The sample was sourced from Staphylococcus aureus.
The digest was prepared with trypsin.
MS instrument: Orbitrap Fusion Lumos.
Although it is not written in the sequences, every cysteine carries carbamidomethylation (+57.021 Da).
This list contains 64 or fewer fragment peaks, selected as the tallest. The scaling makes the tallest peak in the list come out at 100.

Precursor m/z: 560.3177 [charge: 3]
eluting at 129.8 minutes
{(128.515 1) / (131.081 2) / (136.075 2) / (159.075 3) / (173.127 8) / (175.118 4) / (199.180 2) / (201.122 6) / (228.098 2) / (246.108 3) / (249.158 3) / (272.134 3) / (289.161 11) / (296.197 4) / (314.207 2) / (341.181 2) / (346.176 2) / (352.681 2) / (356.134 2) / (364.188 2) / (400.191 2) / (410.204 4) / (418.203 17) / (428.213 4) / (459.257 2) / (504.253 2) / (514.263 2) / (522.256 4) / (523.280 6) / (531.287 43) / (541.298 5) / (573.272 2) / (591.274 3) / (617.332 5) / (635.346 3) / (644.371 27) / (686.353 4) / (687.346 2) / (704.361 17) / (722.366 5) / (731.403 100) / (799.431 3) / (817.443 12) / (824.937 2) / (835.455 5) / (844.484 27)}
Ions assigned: y1+ 175.12 | y2+ 289.16 | y3+ 418.20 | y4+ 531.29 | y5+ 644.37 | y6+ 731.40 | y7+ 844.48 | b2+ 159.08 | b3+ 246.11 | b5+ 522.26 | b6+ 635.35 | b7+ 722.37 | b8+ 835.46 | y2-NH3+ 272.13 | y3-H2O+ 400.19 | y4-NH3+ 514.26 | b3-H2O+ 228.10 | b4-H2O+ 341.18 | b6-H2O+ 617.33 | b7-H2O+ 704.36 | b8-H2O+ 817.44 | a2+ 131.08 | SL-CO internal 173.13 | SL internal 201.12 | LSL-H2O internal 296.20 | LSL internal 314.21 | SLY-H2O internal 346.18 | SLY internal 364.19 | Y immonium 136.08
Call: TGSLYLSLISLLENR
Conf.: 99%
Molecular formula: C75H127N19O24
Theoretical neutral mass: 1677.9301 Da
Intensity explained: 87%
Precursor neutral mass: 1677.931 Da
Termini: one end was not made by the enzyme